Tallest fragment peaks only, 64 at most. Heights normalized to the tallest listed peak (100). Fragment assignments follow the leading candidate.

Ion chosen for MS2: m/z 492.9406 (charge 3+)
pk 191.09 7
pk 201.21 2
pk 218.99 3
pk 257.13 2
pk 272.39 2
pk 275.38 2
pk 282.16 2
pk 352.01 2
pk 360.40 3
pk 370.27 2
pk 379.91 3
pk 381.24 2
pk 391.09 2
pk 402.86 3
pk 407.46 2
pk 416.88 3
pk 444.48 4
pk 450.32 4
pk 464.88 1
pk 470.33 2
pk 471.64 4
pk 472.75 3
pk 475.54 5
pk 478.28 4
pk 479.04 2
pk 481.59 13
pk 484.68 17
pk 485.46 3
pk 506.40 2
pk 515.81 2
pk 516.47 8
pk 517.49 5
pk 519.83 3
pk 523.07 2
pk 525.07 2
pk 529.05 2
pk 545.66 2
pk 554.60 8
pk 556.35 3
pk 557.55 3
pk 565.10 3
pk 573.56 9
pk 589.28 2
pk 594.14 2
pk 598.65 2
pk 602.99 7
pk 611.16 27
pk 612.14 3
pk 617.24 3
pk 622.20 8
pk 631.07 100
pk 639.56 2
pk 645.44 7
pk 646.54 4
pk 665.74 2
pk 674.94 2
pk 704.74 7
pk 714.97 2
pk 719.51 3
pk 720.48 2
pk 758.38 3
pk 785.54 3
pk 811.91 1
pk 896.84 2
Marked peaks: y4 (478.28); y6 (719.51); y8²⁺ (481.59); y10²⁺ (611.16); b4 (516.47); b6 (758.38); b3-H2O (370.27)
First choice: KKMQQNIQLMSK (0.99)
Calculated monoisotopic mass: 1475.7952 Da; Mass error: +3.2 ppm; Explained intensity: 17%; Backbone bonds with an ion: 4 of 11

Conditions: Conditions of this sample: organism: Thraustochytrium sp; strain: ATCC 26185; material: cells; treatment: NaCl 0 g/L. Digest: trypsin. Tandem mass spectra were obtained by CID. The fragment scans are low resolution (about ±0.5 m/z).